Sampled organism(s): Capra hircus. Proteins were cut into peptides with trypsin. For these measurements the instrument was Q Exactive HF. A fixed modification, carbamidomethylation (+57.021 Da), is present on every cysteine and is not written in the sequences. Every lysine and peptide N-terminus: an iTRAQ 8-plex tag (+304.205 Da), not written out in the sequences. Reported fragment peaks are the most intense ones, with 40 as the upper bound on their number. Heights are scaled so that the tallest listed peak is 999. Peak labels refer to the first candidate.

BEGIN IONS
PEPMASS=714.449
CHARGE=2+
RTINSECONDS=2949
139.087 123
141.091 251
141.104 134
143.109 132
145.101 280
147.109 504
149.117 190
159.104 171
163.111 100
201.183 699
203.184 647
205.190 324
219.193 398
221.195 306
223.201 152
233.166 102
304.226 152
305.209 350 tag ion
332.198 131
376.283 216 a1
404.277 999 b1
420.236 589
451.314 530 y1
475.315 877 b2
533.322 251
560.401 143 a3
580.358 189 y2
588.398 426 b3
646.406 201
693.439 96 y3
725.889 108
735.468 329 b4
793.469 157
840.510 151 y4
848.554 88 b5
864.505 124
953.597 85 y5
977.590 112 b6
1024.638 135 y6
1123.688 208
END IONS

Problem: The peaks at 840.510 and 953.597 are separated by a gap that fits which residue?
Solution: Observed difference: 113.087. Matching residue: leucine or isoleucine (L/I). Residue mass: 113.084.

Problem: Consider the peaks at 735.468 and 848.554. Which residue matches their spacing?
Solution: With a residue mass of 113.084, leucine or isoleucine (L/I) matches the gap of 113.086.

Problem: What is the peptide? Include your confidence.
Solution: VAIFIEK (confidence 90%)

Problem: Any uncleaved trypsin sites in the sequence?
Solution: No missed cleavages.